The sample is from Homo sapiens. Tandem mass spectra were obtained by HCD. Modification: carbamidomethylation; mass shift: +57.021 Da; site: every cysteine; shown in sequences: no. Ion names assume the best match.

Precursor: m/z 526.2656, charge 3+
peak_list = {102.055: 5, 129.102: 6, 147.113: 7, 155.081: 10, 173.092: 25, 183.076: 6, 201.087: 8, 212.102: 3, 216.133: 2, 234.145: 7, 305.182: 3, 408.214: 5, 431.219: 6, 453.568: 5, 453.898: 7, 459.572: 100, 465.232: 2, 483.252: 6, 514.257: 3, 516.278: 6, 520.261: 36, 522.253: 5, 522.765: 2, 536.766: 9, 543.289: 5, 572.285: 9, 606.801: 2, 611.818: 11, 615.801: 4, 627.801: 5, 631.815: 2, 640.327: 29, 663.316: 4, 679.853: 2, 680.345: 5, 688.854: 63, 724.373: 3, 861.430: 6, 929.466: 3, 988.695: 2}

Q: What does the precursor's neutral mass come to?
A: With 1.00728 as the proton mass, (m/z − 1.00728) × 3 = 1575.775 Da.

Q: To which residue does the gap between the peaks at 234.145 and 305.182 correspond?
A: Spacing 71.037 -> alanine (A), residue mass 71.037.

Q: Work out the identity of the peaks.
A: 102.055 -> a1 | 129.102 -> y1-H2O | 147.113 -> y1 | 155.081 -> int(PG) | 173.092 -> a2 | 183.076 -> b2-H2O | 201.087 -> b2 | 212.102 -> int(NP) | 216.133 -> y2-H2O | 234.145 -> y2 | 305.182 -> y3 | 459.572 -> y13^3 | 465.232 -> y9^2 | 483.252 -> y14^3 | 516.278 -> y5 | 520.261 -> precursor-H2O^3 | 522.253 -> b10-H2O^2 | 543.289 -> y10^2 | 611.818 -> y11^2 | 627.801 -> b12-H2O^2 | 631.815 -> y12-NH3^2 | 640.327 -> y12^2 | 663.316 -> b13-H2O^2 | 679.853 -> y13-H2O^2 | 680.345 -> y13-NH3^2 | 688.854 -> y13^2 | 724.373 -> y14^2 | 929.466 -> y9

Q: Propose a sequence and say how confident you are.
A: EAPGHRPTTNPNASK - 0.99